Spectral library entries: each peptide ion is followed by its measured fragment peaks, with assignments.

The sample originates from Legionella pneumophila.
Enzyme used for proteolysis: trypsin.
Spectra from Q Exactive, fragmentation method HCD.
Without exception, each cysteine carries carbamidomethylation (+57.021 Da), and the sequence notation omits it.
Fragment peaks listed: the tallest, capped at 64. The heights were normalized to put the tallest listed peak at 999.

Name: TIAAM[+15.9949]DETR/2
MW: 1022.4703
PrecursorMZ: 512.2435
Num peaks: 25
101.072 56
110.072 16
115.087 29 int. AA-CO
129.103 14
142.123 27
143.082 26 int. AA
143.118 28
169.134 12
175.119 30 y1
187.144 999 a2
215.139 220 b2
276.167 59 y2
286.177 49 b3
334.140 18 y5++
369.658 16 y6++
405.177 12 y7++
405.210 47 y3
520.237 65 y4
603.275 37 y5-CH4SO
667.273 81 y5
674.312 82 y6-CH4SO
718.326 14
738.310 100 y6
745.349 439 y7-CH4SO
809.347 455 y7
Est. probability: 99%

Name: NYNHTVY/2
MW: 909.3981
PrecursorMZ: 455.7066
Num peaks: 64
110.072 124 imm(H)
119.049 37
120.081 49
123.044 38
129.102 88
130.086 33
136.076 891 imm(Y)
146.060 51
147.044 45
147.113 59
159.113 157
165.055 530
173.128 48 int. TV-CO
175.119 49
182.081 999 y1
187.108 112
201.123 31 int. TV
214.537 55
215.139 30
221.103 35 int. HT-H2O
223.108 52
233.092 81
235.082 40
239.114 46 int. HT
250.118 325 a2
251.102 35
252.109 212 int. NH
269.113 334
274.140 39
278.113 59 b2
302.364 53
334.145 66
351.171 37
353.157 82 int. NHT
415.172 35 int. YNH
434.214 59
452.225 42 int. NHTV
498.209 36
501.220 31 a4
508.193 36
519.256 31 y4
526.204 59
529.215 78 b4
571.225 34
578.199 48
586.237 70
595.226 76
596.209 84
597.277 68
602.267 30 a5
607.262 52
612.252 169 b5-H2O
613.234 79 b5-NH3
615.289 50 y5-H2O
625.273 57
630.263 160 b5
633.299 46 y5
652.282 39
677.267 38
685.306 32
694.294 41
711.321 97 b6-H2O
729.331 35 b6
806.346 68
Est. probability: 98%